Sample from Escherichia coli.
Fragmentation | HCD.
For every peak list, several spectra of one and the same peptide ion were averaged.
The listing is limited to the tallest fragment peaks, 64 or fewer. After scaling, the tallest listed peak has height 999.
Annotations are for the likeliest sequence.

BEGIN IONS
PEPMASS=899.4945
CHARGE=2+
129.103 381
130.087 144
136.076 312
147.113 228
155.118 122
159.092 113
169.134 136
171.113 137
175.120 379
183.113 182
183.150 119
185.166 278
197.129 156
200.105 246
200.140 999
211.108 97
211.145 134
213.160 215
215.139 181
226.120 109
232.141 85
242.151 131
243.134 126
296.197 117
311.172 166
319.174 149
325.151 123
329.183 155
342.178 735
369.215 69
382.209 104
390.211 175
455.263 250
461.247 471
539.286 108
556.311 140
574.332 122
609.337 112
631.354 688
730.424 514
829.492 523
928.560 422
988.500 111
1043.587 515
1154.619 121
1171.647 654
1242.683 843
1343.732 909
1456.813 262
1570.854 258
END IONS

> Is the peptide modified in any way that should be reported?
No.

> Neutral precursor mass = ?
1796.974 Da, which is the difference m/z − 1.00728 multiplied by 2.

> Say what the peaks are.
mz,ion
175.120,y1 +R
232.141,y2 +G
319.174,y3 +S
390.211,y4 +A
461.247,y5 +A
574.332,y6 +I
631.354,y7 +G
730.424,y8 +V
829.492,y9 +V
928.560,y10 +V
1043.587,y11 +D
1171.647,y12 +Q
1242.683,y13 +A
1343.732,y14 +T
1456.813,y15 +L
1570.854,y16 +N
342.178,b3 +NIN
455.263,b4 +L
556.311,b5 +T
1154.619,y12-NH3
211.108,b2-NH3
325.151,b3-NH3
539.286,b5-NH3
609.337,b6-H2O
200.140,a2
171.113,int. GI
197.129,int. LT-H2O
200.105,int. AQ
215.139,int. LT
242.151,int. GIA
311.172,int. NLT-H2O
329.183,int. NLT

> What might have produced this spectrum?
NINLTAQDVVVGIAASGR (99%)

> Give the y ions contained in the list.
y1, y2, y3, y4, y5, y6, y7, y8, y9, y10, y11, y12, y13, y14, y15 and y16.

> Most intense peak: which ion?
m/z 200.140, ion a2, the first 2 residues (NI), charge 1+, minus CO.

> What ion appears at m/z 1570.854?
m/z: 1570.854 | Ion: y16 | Description: the last 16 residues (NLTAQDVVVGIAASGR), charge 1+

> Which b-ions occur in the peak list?
b3, b4 and b5.